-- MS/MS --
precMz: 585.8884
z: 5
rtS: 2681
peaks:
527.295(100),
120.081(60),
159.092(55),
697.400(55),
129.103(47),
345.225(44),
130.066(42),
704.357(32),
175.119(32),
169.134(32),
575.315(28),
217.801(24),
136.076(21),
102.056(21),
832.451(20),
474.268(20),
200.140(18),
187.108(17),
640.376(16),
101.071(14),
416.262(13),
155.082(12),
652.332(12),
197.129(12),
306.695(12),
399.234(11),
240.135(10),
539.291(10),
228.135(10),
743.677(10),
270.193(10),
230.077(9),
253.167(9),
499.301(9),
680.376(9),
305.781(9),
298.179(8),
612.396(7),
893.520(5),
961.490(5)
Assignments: y1 (175.119) | y3 (345.225) | y4 (474.268) | y5 (575.315) | y6 (704.357) | y7 (832.451) | y8 (961.490) | y11 2+ (652.332) | y18 3+ (743.677) | b2 (270.193) | b3 (399.234) | b4 (527.295) | b5 (640.376) | b6 (697.400) | b8 (893.520) | b2-NH3 (253.167) | b6-NH3 (680.376) | a4 (499.301) | internal GP (155.082) | internal PV-CO (169.134) | internal PV (197.129) | internal NL-CO (200.140) | internal NL (228.135) | internal DN (230.077) | internal PVT (298.179) | imm(Q) (101.071) | imm(E) (102.056) | imm(F) (120.081) | imm(W) (159.092)
Likeliest peptide: LREQLGPVTQEFWDNLEKETEGLR and a potassium ion in place of a proton (+37.956 Da), position not fixed by the fragments
Match probability: 90%
Alternative assignments: none
Protein: Apolipoprotein A-I (APOA1, P02647)
Position in protein: 84-107
Protein's organism: Homo sapiens

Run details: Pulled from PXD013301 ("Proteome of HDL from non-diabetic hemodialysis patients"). Sample organism: Homo sapiens. Experimental condition: material: HDL from plasma; clinical group: hemodialysis, non-diabetic. Cleaved with trypsin. Spectrometer: Q Exactive.